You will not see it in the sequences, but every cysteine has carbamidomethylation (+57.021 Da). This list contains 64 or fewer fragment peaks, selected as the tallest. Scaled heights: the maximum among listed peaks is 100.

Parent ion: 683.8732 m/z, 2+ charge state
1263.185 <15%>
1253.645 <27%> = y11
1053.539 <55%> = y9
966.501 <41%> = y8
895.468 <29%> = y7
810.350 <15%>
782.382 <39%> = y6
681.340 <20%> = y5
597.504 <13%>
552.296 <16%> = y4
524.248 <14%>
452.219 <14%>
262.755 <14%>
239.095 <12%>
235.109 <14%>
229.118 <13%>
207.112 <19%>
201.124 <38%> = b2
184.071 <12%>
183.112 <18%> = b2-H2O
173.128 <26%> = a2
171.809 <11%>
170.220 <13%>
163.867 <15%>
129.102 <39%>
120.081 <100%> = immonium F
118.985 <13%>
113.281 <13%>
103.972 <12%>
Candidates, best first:
1) ISLSALTEMVFR, confident, 99%
Mods: none; Elemental formula: C61H103N15O18S; Bond coverage: 8 of 11; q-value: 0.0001

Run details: Sampled organism(s): Aspergillus brasiliensis CBS 101740. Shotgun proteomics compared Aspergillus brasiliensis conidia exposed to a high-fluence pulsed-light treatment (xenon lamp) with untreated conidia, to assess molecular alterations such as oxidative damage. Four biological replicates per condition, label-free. Sample details: strain: CBS 101740; material: conidia; treatment: untreated control; dose: 0 J/cm2. Proteins were subjected to digestion with trypsin. Recorded on Q Exactive HF.